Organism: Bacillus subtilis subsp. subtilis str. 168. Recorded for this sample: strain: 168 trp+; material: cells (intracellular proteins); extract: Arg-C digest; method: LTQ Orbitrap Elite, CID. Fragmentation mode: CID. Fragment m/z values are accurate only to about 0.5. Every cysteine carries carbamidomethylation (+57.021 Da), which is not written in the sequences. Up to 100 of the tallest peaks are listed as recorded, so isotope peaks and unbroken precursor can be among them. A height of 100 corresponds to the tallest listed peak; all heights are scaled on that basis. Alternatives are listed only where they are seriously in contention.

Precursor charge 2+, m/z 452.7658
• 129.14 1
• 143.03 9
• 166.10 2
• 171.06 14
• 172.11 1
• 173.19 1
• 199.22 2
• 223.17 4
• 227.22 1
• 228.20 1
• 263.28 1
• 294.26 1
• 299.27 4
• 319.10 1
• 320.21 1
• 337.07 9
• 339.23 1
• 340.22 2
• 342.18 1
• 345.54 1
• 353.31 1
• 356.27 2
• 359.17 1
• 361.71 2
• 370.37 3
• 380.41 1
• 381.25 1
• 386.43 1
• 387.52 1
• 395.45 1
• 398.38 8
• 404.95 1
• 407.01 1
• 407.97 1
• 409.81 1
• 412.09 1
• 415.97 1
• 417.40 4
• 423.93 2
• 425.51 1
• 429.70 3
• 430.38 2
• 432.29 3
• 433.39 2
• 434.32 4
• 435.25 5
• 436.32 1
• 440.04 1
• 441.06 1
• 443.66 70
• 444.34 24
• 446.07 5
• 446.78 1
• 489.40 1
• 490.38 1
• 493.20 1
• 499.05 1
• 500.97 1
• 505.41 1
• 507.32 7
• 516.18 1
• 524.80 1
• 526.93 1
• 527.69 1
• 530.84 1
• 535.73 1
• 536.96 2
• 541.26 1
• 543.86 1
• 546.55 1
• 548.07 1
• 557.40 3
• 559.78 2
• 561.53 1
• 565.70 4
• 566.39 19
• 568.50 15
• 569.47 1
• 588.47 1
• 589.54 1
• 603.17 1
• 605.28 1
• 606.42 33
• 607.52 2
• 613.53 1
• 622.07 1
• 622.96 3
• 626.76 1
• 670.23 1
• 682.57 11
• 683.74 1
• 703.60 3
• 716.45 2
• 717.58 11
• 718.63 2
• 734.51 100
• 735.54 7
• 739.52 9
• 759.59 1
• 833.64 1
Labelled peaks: 166.10 y1 | 171.06 b2 | 223.17 y2 | 299.27 b3 | 337.07 y3 | 398.38 b4 | 417.40 y8(2+) | 432.29 y4-18 | 443.66 parent-18(2+) | 507.32 y5 | 568.50 b6 | 569.47 b6+i | 606.42 y6 | 607.52 y6+i | 682.57 b7 | 683.74 b7+i | 734.51 y7 | 735.54 y7+i | 739.52 b8
Peptide candidates:
* AVKVGINGF, 0.99
Calculated mass: 903.5178 Da
Precursor mass error: -0.8 ppm
Share of listed intensity explained: 63%
Cleavages seen: 7 of 8
Order not shown by the fragments: G5-I6